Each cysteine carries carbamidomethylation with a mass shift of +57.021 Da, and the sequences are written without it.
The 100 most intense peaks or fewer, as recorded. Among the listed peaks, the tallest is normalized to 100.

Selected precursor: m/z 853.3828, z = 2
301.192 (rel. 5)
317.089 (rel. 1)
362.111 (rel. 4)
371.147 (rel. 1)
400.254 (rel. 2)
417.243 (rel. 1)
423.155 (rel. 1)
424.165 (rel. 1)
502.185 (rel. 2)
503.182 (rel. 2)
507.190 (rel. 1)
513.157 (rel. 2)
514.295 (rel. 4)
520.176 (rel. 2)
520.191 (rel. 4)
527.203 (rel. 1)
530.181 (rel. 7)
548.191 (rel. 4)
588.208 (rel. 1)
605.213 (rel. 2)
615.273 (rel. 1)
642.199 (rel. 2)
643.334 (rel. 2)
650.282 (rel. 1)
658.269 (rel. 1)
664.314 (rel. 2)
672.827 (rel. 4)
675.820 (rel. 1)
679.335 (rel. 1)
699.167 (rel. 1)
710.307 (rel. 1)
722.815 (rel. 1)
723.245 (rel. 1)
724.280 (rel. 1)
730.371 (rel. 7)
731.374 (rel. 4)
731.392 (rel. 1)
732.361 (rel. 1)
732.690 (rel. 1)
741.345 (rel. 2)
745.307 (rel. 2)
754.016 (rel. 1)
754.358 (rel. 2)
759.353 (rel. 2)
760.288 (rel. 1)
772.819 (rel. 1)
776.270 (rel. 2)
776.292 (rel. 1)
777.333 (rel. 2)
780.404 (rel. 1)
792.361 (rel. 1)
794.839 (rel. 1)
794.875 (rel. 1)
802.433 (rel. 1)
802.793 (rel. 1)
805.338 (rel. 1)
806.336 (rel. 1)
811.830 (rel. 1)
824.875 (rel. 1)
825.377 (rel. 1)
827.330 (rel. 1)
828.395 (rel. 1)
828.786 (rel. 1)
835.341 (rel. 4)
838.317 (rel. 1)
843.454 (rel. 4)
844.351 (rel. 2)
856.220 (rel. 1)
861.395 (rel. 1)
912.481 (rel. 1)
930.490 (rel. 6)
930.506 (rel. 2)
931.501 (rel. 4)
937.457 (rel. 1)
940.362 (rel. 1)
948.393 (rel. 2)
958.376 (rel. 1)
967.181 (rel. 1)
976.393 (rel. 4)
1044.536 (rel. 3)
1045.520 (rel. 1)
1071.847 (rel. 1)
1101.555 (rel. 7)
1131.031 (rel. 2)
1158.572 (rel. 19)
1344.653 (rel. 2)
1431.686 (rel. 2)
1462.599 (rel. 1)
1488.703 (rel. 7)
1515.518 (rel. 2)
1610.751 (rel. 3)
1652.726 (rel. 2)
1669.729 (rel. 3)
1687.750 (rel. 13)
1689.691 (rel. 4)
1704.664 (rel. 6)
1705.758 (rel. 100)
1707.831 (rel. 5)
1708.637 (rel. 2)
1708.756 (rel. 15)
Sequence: GCGSWGGNSISENVGPK - firm, 99%
Formula: C70H108N22O26S | Theoretical neutral mass: 1704.7526 Da | Error: -0.9 ppm | Protein match: Bifunctional aldehyde-alcohol dehydrogenase AdhE (adhE, P0A9Q8) | Residues: 420-436 | Order not fixed by the main ion series: V14-G15, P16-K17
Fragment assignments: 400.254: y_4, 514.295: y_5, 643.334: y_6, 730.371: y_7, 843.454: y_8, 930.490: y_9, 1044.536: y_10, 1101.555: y_11, 1158.572: y_12, 1344.653: y_13, 672.827: y_13 2+, 1431.686: y_14, 1488.703: y_15, 824.875: y_16 2+, 362.111: b_4, 548.191: b_5, 605.213: b_6, 776.270: b_8, 976.393: b_10, 1462.599: b_15, 912.481: y_9-H2O, 664.314: y_13-NH3 2+, 530.181: b_5-H2O, 958.376: b_10-H2O, 948.393: a_10, 1705.758: prec, 731.374: y_7 isotope, 825.377: y_16 2+ isotope, 931.501: y_9 isotope

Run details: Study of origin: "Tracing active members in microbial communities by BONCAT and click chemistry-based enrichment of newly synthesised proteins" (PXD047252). The study's record names Saccharomyces cerevisiae and Escherichia coli str. K-12 substr. W3110. Recorded for this sample: extract: newly synthesised protein eluate (amino acid-blocked streptavidin beads). Protease used: trypsin. Measured on Bruker Daltonics timsTOF series.